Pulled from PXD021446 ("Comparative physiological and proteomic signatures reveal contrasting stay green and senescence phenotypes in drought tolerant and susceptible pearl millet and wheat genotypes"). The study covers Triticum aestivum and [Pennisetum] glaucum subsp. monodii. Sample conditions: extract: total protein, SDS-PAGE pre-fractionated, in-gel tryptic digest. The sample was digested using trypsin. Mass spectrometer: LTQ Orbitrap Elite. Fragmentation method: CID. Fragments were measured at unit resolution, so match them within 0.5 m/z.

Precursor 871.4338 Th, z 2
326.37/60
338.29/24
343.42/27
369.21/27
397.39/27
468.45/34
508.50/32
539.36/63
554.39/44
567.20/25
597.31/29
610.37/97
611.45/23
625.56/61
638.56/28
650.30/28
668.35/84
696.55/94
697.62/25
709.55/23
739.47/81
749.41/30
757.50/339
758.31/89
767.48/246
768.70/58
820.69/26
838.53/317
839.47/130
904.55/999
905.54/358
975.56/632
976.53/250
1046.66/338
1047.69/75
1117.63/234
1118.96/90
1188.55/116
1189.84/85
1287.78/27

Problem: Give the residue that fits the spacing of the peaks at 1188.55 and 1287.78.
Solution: The gap amounts to 99.23; the matching residue is valine (V) at residue mass 99.07.

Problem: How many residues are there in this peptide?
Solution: The peptide has 17 residues.

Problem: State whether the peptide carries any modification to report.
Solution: No modification to report.

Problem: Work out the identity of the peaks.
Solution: 904.55 y8, 975.56 y9, 1046.66 y10, 1117.63 y11, 1188.55 y12, 1287.78 y13, 757.50 y15++, 326.37 b3, 554.39 b5, 625.56 b6, 696.55 b7, 767.48 b8, 838.53 b9, 749.41 b8-H2O, 597.31 a6, 668.35 a7, 739.47 a8, 697.62 b7 13C, 839.47 b9 13C, 905.54 y8 13C, 976.53 y9 13C, 1047.69 y10 13C

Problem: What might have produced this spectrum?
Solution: VEPEVAAAAPAEETTTR
Probability: 99%

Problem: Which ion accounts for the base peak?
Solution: The ion at m/z 904.55 is y8, corresponding to the last 8 residues (PAEETTTR), charge 1+.

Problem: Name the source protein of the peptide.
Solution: Salt stress root protein RS1 (LOC123060814, A0A3B6EFP8, Triticum aestivum), residues 137 to 153.

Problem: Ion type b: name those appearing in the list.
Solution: b3, b5, b6, b7, b8 and b9.

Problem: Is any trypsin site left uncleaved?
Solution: The peptide contains none.